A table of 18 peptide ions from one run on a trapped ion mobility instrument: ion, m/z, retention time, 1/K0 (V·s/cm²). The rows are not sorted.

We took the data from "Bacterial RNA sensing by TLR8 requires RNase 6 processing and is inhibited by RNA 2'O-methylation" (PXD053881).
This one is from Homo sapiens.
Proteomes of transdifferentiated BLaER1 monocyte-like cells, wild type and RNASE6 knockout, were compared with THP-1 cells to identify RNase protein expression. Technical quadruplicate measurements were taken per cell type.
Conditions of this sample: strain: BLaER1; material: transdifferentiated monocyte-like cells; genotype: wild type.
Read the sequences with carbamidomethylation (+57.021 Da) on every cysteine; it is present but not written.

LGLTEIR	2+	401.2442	35.3	0.765
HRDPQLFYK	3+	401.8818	13.6	0.725
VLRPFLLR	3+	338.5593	47.6	0.727
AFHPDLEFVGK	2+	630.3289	52.3	0.941
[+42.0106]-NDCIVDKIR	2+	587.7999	29.1	0.916
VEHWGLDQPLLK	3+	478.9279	58.2	0.758
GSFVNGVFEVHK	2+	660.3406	47.6	0.938
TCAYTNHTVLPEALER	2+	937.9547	45.0	1.121
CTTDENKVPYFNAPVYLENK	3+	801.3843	65.9	0.913
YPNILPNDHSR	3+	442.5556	31.3	0.740
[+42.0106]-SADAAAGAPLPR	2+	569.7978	39.1	0.928
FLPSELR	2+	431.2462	36.8	0.797
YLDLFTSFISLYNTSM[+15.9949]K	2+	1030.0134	95.0	1.181
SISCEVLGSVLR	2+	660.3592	70.2	0.926
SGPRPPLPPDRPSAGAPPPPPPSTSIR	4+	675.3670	41.8	0.923
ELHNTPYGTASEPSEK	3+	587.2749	14.1	0.819
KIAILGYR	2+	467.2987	31.9	0.831
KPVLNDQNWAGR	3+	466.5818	23.1	0.777